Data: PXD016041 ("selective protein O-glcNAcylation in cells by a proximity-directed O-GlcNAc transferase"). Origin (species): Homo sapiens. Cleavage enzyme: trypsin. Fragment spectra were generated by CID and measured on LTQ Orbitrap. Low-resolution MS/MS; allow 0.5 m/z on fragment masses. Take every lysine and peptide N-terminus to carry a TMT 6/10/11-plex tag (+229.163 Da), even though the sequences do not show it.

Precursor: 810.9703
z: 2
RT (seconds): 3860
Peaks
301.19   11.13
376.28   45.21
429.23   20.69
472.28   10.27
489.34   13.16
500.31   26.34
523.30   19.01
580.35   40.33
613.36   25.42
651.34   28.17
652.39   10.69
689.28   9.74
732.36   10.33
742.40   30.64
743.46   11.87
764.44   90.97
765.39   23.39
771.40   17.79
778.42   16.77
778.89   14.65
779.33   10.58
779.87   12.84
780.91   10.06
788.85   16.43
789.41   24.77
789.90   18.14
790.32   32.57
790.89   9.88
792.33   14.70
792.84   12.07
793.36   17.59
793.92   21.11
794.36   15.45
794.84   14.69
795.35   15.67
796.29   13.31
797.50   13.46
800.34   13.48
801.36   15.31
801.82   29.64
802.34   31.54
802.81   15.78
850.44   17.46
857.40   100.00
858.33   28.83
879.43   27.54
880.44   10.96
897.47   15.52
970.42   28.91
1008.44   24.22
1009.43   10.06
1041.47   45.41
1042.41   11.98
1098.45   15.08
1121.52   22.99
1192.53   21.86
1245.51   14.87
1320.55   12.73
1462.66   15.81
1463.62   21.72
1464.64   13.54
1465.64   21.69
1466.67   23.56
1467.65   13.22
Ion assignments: 376.28 [y1 +K], 523.30 [y2 +F], 580.35 [y3 +G], 651.34 [y4 +A], 764.44 [y5 +L], 879.43 [y6 +D], 1008.44 [y7 +E], 1121.52 [y8 +L], 1192.53 [y9 +A], 1320.55 [y10 +Q], 301.19 [b1 +A], 429.23 [b2 +Q], 500.31 [b3 +A], 613.36 [b4 +L], 742.40 [b5 +E], 857.40 [b6 +D], 970.42 [b7 +L], 1041.47 [b8 +A], 1098.45 [b9 +G], 1245.51 [b10 +F], 472.28 [a3], 802.34 [p-18^2+], 652.39 [y4 isotope], 743.46 [b5 isotope], 765.39 [y5 isotope], 858.33 [b6 isotope], 880.44 [y6 isotope], 1009.43 [y7 isotope], 1042.41 [b8 isotope]
Peptide: AQALEDLAGFK (toss-up) or AQAIEDLAGFK (toss-up)
These differ only by I and L, which have the same mass.
Neutral mass: 1619.926 Da